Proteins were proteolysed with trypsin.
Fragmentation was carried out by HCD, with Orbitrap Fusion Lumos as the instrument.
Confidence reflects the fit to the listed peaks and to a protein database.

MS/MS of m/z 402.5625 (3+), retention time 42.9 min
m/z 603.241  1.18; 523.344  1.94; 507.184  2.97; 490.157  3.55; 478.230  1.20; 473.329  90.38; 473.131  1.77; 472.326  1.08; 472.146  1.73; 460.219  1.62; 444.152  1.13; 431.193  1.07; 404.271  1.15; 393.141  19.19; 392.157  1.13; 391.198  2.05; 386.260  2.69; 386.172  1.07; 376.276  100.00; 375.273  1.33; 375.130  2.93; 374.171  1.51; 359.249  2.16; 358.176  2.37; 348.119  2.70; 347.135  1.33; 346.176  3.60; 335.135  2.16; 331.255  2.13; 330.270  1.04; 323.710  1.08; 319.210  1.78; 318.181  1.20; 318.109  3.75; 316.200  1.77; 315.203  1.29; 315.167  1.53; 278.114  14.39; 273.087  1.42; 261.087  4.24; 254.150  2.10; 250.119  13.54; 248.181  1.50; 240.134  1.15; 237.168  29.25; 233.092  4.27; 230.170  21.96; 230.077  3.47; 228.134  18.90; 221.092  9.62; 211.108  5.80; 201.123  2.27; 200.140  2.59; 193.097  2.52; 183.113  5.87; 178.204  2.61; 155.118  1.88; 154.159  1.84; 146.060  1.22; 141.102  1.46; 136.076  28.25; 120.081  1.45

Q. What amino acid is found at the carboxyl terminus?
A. Residue: lysine (K).

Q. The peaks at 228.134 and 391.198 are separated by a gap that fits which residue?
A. Gap 163.064: tyrosine (Y), residue mass 163.063.

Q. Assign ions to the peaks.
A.
| m/z | ion |
|---|---|
| 376.276 | y1 |
| 473.329 | y2 |
| 237.168 | y2(2+) |
| 228.134 | b2 |
| 391.198 | b3 |
| 359.249 | y1-NH3 |
| 211.108 | b2-NH3 |
| 374.171 | b3-NH3 |
| 431.193 | b4-NH3 |
| 603.241 | b6-NH3 |
| 200.140 | a2 |
| 193.097 | int. YG-CO |
| 221.092 | int. YG |
| 230.077 | int. GGD |
| 250.119 | int. NY-CO |
| 278.114 | int. NY |
| 335.135 | int. NYG |
| 392.157 | int. NYGG |
| 393.141 | int. YGGD |
| 136.076 | imm. Y |
| 230.170 | intact tag |

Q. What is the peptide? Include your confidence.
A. INYGGDIPK[TMT6plex]
Est. probability: 0.90
Other candidates: none

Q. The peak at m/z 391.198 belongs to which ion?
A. mz=391.198; ion=b3; description=the first 3 residues (INY), charge 1+

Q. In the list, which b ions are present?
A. b2 and b3.

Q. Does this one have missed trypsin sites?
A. There are none.